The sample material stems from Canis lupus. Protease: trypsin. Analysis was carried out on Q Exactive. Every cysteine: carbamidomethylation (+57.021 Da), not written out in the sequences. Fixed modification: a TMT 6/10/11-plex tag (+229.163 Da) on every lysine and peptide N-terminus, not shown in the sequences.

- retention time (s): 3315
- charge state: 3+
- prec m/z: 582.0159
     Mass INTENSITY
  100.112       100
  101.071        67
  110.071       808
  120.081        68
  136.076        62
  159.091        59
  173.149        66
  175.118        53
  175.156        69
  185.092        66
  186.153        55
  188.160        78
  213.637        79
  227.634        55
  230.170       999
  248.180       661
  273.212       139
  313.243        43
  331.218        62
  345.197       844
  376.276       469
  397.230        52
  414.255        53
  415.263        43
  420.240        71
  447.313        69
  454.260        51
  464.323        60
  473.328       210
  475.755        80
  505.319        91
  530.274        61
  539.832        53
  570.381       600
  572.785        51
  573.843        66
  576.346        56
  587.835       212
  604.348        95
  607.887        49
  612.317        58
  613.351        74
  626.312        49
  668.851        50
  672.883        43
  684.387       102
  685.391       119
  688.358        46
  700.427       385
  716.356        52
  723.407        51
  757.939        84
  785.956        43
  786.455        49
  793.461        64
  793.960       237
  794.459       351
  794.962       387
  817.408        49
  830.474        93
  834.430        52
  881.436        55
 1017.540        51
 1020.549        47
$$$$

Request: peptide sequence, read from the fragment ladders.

With a charge of 3+, the precursor at m/z 582.0159 amounts to 1743.026 Da as a neutral molecule.

Beginning at water plus a proton (19.018), read the y ions from the C-terminus:
y1 376.276: +357.258 = K(+229.16)
y2 473.328: +97.052 = P
y3 570.381: +97.053 = P
From the end of the y ladder to the whole peptide (MH+): 1173.65 = residues not identified by this step

The b ions, taken from the N-terminus, build up from a proton (1.007):
b1 345.197: +344.190 = tentatively D, after taking off the terminal +229.16
b3 530.274: +185.077 = a gap, perhaps A + N, or G + Q
b4 716.356: +186.082 = W
b5 817.408: +101.052 = T

Joining the ladders at b 817.408 and y 570.381: 357.25 = K(+229.16)

Partial sequence: <gap 344.190><gap 185.077>WTKPPK.

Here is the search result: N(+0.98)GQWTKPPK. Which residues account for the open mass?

344.190 = (+229.16)-N(+0.98) (calculated 344.190)
185.077 = GQ (calculated 185.080)
The whole peptide comes to 1743.029 Da, against 1743.026 measured.

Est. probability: 0.99
Fragment ions: 230.17 (whole tag), 345.20 (b1), 570.38 (y3), 376.28 (y1), 700.43 (y8++), 587.84 (b6++), 473.33 (y2), 101.07 (imm Q), 530.27 (b3), 464.32 (y4++), 159.09 (imm W), 576.35 (precursor-NH3+++), 716.36 (b4), 817.41 (b5), 607.89 (y6++), 688.36 (a4)